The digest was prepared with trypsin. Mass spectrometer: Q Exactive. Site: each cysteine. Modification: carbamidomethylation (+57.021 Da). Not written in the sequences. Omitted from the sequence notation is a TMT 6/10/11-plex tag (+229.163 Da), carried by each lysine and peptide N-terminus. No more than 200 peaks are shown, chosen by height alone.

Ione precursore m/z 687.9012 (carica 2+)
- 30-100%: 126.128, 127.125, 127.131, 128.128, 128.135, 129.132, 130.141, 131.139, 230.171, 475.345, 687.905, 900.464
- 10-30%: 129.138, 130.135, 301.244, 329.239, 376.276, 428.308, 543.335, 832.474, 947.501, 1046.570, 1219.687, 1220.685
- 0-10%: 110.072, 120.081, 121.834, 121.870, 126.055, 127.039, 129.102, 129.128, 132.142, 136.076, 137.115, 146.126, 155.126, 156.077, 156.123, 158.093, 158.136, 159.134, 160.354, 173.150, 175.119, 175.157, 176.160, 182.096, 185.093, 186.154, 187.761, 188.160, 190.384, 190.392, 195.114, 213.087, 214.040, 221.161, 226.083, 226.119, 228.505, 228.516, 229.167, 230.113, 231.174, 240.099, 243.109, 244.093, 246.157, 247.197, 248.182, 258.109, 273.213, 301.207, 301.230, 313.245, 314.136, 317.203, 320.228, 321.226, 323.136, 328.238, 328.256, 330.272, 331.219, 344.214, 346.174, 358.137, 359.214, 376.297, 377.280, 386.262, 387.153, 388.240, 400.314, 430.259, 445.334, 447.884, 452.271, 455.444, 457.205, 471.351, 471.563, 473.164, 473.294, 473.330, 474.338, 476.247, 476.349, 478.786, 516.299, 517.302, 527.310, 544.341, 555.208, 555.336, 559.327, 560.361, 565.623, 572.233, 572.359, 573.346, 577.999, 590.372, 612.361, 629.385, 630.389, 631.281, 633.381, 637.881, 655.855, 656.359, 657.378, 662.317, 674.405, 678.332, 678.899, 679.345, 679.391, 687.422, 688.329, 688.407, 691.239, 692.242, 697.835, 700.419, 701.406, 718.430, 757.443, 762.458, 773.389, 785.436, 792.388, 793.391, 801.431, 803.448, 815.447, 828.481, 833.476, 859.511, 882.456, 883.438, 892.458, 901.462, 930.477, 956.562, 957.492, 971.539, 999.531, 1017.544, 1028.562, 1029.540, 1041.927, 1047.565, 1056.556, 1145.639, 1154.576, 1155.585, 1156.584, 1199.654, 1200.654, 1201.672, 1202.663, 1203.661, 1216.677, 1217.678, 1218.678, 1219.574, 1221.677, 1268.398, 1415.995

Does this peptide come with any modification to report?
No, nothing to report.

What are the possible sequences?
1. VVDNQDVK - 0.99

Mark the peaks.
126.128 is reporter ion, 127.125 is reporter ion, 127.131 is reporter ion, 128.128 is reporter ion, 128.135 is reporter ion, 129.128 is reporter ion, 129.132 is reporter ion, 129.138 is reporter ion, 130.135 is reporter ion, 130.141 is reporter ion, 131.139 is reporter ion, 132.142 is reporter ion M+1, 230.171 is cleaved tag, 231.174 is cleaved tag M+1, 243.109 is int. NQ, 244.093 is int. QD, 301.244 is a1, 329.239 is b1, 358.137 is int. DNQ, 376.276 is y1, 377.280 is y1 M+1, 400.314 is a2, 428.308 is b2, 457.205 is int. VDNQ, 473.164 is int. DNQD, 475.345 is y2, 476.349 is y2 M+1, 543.335 is b3, 544.341 is b3 M+1, 572.359 is y3-H2O, 573.346 is y3-NH3, 590.372 is y3, 629.385 is a4, 630.389 is a4 M+1, 657.378 is b4, 678.899 is precursor-H2O 2+, 679.391 is precursor-NH3 2+, 687.905 is precursor 2+, 688.407 is precursor 2+ M+1, 700.419 is y4-H2O, 701.406 is y4-NH3, 718.430 is y4, 757.443 is a5, 785.436 is b5, 815.447 is y5-NH3, 832.474 is y5, 833.476 is y5 M+1, 882.456 is b6-H2O, 883.438 is b6-NH3, 900.464 is b6, 901.462 is b6 M+1, 930.477 is y6-NH3, 947.501 is y6, 971.539 is a7, 999.531 is b7, 1028.562 is y7-H2O, 1029.540 is y7-NH3, 1046.570 is y7, 1047.565 is y7 M+1

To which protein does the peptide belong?
Ribosome biogenesis protein SSF1 (SSF1, P38789), residues 268 to 275 (other genes whose proteins hold it: 1).

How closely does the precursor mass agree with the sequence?
Theory gives m/z 687.9033; the error is then -3.0 ppm.